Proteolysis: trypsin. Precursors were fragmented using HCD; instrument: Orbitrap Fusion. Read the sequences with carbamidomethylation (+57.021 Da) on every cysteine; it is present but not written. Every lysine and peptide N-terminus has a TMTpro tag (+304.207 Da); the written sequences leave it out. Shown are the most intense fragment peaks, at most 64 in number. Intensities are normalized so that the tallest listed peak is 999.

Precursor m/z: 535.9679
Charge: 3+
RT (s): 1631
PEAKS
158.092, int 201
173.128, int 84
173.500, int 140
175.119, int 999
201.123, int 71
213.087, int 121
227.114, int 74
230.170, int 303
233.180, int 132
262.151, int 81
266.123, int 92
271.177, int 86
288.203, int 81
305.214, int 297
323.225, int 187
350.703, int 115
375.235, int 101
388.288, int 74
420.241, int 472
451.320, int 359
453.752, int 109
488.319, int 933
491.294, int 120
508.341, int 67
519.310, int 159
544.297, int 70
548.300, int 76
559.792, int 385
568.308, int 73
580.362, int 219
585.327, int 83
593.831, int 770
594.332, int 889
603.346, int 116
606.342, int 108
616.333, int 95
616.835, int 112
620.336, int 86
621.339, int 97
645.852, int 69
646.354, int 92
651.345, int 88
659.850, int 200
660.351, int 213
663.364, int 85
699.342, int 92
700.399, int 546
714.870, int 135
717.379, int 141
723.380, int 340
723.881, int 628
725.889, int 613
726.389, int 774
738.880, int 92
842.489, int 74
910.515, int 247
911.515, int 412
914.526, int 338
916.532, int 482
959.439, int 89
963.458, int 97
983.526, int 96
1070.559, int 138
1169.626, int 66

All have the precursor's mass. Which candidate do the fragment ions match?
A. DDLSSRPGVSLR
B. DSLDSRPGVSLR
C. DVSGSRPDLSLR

DVSGSRPDLSLR (C).

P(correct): 0.99
Fragment assignments:
y1-17	158.092
int(LS-28)	173.128
y1	175.119
int(LS)	201.123
int(PD)	213.087
y2-17	271.177
y2	288.203
intact tag	305.214
y6(2+)	350.703
y3	375.235
b1	420.241
b6(2+)	453.752
y4	488.319
b2	519.310
y10(2+)	544.297
b8(2+)	559.792
y11(2+)	593.831
y11(2+)+i	594.332
y5	603.346
b3	606.342
b9(2+)	616.333
b9(2+)+i	616.835
b10(2+)	659.850
b10(2+)+i	660.351
b4	663.364
y6	700.399
y9-17	983.526
y10-17	1070.559
y11-17	1169.626